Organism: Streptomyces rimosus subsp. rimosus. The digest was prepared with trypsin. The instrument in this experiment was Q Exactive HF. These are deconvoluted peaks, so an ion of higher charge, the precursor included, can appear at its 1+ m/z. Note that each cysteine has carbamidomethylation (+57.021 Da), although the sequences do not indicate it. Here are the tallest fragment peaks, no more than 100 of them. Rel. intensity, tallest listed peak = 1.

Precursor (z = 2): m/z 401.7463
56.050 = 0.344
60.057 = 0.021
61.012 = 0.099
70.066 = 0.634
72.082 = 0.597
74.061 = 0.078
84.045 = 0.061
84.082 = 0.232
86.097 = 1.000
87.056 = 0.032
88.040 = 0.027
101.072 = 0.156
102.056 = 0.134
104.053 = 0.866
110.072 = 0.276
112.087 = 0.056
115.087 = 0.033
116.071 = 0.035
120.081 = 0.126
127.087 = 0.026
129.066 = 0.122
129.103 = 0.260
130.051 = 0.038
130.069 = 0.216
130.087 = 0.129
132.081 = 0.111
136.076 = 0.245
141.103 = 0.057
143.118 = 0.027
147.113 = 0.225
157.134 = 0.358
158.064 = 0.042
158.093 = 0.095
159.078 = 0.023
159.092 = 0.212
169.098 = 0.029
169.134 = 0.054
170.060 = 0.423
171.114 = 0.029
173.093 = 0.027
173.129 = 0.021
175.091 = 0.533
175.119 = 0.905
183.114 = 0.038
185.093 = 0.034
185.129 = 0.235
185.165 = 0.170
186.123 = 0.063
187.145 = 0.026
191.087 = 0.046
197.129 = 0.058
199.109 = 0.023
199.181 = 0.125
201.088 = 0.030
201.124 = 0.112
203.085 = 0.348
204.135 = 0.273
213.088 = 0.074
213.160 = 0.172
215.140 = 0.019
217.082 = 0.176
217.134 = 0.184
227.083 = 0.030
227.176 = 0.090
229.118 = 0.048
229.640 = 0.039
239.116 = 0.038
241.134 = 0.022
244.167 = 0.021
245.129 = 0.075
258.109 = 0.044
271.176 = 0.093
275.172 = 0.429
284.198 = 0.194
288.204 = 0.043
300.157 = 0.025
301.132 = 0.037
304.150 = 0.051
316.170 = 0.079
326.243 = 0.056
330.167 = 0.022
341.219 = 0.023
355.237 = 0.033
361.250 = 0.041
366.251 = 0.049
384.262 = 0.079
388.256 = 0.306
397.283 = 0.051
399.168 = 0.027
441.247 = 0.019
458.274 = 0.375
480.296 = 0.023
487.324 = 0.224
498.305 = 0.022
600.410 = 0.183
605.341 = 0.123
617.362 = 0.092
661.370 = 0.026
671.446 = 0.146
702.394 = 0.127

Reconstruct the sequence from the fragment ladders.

The 2+ precursor ion, m/z 401.7463, has neutral mass 801.478 Da.

y ions: C-terminus first, starting mass water plus a proton (19.018):
y1 147.113: +128.095 = K
y2 204.135: +57.022 = G
y3 275.172: +71.037 = A
y4 388.256: +113.084 = L/I
y5 487.324: +99.068 = V
y6 600.410: +113.086 = L/I
y7 671.446: +71.036 = A
Step from the last y ion to MH+: 131.04 = M

b ions: N-terminus first, starting mass one proton (1.007):
b2 203.085: +202.078 = possibly A + M, or D + S, or T + T (order not shown)
b3 316.170: +113.085 = L/I

The peptide that matches is MALVIAGK, with a calculated mass of 801.478 Da. The ladders do not distinguish L from I.

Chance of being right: 0.99
Fragment ions: y1 147.11; y2 204.14; y3 275.17; y4 388.26; y5 487.32; y5 2+ 244.17; y6 600.41; y7 671.45; b2 203.09; b3 316.17; y1-H2O 129.10; y1-NH3 130.09; y2-H2O 186.12; a2 175.09; int(ALV) 284.20; int(LVI) 326.24; int(VIAG) 341.22; int(ALVI) 397.28; immonium V 72.08; immonium K-NH3 84.08; immonium L/I 86.10; immonium M 104.05